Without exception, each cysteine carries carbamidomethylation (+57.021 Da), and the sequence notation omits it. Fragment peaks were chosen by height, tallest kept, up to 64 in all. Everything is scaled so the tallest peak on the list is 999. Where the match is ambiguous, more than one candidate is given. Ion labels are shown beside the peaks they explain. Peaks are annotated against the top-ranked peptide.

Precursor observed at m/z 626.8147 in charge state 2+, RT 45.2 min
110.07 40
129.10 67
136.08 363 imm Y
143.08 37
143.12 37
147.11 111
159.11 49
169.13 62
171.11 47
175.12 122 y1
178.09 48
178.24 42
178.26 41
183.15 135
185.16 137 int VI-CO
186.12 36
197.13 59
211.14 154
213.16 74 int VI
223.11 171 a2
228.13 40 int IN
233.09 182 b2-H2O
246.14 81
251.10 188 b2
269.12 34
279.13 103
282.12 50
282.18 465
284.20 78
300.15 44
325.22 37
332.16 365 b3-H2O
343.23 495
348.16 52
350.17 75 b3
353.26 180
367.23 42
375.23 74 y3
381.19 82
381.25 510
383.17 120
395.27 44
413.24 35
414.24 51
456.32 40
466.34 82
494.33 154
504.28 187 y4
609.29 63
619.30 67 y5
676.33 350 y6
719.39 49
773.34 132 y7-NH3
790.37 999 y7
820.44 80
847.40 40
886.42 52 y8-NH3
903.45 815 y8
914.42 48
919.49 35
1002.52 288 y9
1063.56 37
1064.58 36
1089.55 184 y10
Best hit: YSVINGDESLR (0.99)
PTMs: none; Theoretical neutral mass: 1251.6095 Da; Precursor mass error: +4.2 ppm; Bonds covered: 9 of 10; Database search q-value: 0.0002

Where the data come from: The sample analysed here came from Moorella thermoacetica ATCC 39073. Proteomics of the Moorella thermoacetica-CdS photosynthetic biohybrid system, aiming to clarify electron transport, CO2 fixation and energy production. Experimental condition: strain: ATCC 39073. The digest was prepared with trypsin. Instrument: Orbitrap Fusion Lumos, HCD.